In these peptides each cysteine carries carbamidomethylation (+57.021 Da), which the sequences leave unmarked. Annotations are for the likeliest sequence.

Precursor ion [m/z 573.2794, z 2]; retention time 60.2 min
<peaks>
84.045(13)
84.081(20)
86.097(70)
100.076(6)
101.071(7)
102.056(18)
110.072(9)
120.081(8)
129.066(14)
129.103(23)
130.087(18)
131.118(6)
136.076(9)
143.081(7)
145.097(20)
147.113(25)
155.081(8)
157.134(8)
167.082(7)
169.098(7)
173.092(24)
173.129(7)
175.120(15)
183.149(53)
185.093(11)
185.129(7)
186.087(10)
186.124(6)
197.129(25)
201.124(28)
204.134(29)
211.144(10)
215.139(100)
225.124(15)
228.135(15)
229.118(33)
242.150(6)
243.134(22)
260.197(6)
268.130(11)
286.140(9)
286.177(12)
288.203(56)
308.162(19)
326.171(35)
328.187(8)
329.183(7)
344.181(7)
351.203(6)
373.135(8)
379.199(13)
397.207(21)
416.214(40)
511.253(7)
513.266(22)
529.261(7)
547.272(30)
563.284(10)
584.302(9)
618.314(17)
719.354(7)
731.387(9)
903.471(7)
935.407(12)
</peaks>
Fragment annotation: 86.097 (imm(L/I)), 183.149 (a_2), 416.214 (y_4), 326.171 (b_3), 204.134 (y_2), 147.113 (y_1), 129.103 (y_1-18), 84.081 (imm(K-17)), 308.162 (b_3-18), 102.056 (imm(E)), 130.087 (y_1-17), 84.045 (imm(E-18)), 935.407 (y_8), 563.284 (y_5), 211.144 (b_2), 373.135 (int(DEQ)), 120.081 (imm(F)), 101.071 (imm(Q)), 186.124 (y_2-18)
Top hit: PIDEQFPDGK (confidence 99%)
Mods: none
Monoisotopic mass: 1144.5401 Da
Error: +3.7 ppm
Intensity explained: 38%
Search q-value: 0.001
Protein: Methionine aminopeptidase 2 (map-2, H1UBK1)
Taxon: Caenorhabditis elegans
Order not shown by the fragments: P1-I2, E4-Q5, P7-D8

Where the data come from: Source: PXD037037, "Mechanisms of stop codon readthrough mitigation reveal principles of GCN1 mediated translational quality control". The study covers Caenorhabditis elegans and Homo sapiens. The proteins had been digested by trypsin. Fragmentation by HCD; spectra measured on Q Exactive HF.